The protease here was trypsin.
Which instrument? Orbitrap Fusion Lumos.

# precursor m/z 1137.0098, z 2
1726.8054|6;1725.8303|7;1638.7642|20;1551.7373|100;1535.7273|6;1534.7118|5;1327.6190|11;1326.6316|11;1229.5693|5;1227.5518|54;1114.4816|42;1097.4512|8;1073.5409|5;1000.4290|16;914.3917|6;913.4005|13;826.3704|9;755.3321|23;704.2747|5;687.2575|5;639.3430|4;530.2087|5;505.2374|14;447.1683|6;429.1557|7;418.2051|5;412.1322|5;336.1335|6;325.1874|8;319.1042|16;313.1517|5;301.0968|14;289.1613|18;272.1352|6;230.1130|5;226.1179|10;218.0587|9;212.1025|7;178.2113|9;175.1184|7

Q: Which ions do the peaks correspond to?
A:
y14: 1551.7373
y11: 1227.5518
y10: 1114.4816
y6: 755.3321
y15: 1638.7642
y2: 289.1613
b3: 319.1042
y9: 1000.4290
b3-H2O: 301.0968
y4: 505.2374
y8: 913.4005
y12: 1326.6316
int. PQ: 226.1179
y7: 826.3704
b2: 218.0587
y10-NH3: 1097.4512
int. PQV: 325.1874
int. TQ-H2O: 212.1025
y1: 175.1184
b4-H2O: 429.1557
b4: 447.1683
y2-NH3: 272.1352
y14-NH3 isotope: 1535.7273
int. TQ: 230.1130
b7-H2O: 704.2747
int. SPQ: 313.1517
y14-NH3: 1534.7118
b5-H2O: 530.2087
y3: 418.2051
int. PQVLNS: 639.3430

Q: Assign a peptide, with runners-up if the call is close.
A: {"C(+57.02)GTQTSSPQVLNSSASYSENR": "very strong, 99%"}

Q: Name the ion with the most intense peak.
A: mz=1551.7373; ion=y14; description=the last 14 residues (PQVLNSSASYSENR), charge 1+

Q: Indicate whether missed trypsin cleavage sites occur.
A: None present.

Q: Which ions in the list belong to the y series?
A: y1, y2, y3, y4, y6, y7, y8, y9, y10, y11, y12, y14 and y15.

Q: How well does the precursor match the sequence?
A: The expected m/z is 1137.0086, making the error +1.1 ppm.